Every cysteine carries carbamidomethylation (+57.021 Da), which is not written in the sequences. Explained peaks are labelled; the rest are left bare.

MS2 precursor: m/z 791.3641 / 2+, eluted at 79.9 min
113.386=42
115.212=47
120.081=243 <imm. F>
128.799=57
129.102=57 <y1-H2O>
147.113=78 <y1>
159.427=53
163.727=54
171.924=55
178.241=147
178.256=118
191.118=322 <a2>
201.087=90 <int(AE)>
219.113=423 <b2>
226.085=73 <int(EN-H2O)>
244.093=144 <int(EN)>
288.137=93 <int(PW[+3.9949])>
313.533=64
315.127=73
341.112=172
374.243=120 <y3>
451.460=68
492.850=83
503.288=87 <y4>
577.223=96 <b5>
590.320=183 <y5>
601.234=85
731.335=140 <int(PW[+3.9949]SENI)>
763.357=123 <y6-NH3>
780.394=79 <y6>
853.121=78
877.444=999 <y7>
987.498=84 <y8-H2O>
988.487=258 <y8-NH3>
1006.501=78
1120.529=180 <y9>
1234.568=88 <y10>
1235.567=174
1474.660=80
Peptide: FAENDQPW[+3.9949]SENIK
Conf.: 0.90
Modified residues: oxidation to kynurenine on W8
Elemental formula: C69H100N18O25
Theoretical neutral mass: 1580.7107 Da
Precursor mass error: +1.9 ppm
Matched intensity: 72%
Backbone bonds with an ion: 10 of 12
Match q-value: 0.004
Protein match: Vitellogenin-6 (vit-6, P18948)
Organism: Caenorhabditis elegans

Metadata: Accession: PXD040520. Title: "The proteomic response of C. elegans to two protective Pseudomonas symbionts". Sample origin: Caenorhabditis elegans. Conditions of this sample: material: whole body; genotype: wild type; treatment: Escherichia coli OP50 (control); time: 12 h post L4 (young adult); medium: peptone-free medium plates. The peptides result from digestion with trypsin. Setup: Orbitrap Fusion Lumos, HCD.